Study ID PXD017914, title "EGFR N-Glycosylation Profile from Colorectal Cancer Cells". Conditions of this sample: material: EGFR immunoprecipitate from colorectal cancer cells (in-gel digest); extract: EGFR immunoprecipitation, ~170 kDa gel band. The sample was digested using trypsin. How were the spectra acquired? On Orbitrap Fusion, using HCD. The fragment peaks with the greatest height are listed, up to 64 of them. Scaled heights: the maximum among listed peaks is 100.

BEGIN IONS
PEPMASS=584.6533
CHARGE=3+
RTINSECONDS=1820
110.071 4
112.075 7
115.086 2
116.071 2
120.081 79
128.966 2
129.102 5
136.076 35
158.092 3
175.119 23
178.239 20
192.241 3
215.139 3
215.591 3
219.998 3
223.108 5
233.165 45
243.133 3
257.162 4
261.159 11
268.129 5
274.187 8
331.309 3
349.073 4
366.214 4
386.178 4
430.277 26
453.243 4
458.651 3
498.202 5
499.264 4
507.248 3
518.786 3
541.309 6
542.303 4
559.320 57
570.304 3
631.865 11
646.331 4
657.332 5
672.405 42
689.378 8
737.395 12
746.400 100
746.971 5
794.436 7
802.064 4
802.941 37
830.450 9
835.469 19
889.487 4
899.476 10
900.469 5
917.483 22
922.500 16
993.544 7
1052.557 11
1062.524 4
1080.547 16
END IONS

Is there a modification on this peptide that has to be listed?
Yes, namely deamidation on N8.

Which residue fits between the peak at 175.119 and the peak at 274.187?
The gap comes to 99.068. The residue that fits is valine (V), residue mass 99.068.

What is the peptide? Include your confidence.
#1 FLNDRLAN(deam)YLEKVR	90%

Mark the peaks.
Imm-F	120.081
Imm-Y	136.076
y1-NH3	158.092
y1	175.119
int(LE-CO)	215.139
a2	233.165
int(LE)	243.133
y2-NH3	257.162
b2	261.159
y2	274.187
int(NDR)	386.178
y7-NH3^2	453.243
int(LNDR)	499.264
y10^2	631.865
b5	646.331
y11^2	689.378
y12-H2O^2	737.395
y12^2	746.400
y13-NH3^2	794.436
y13^2	802.941
b7	830.450
y7	922.500
y8	993.544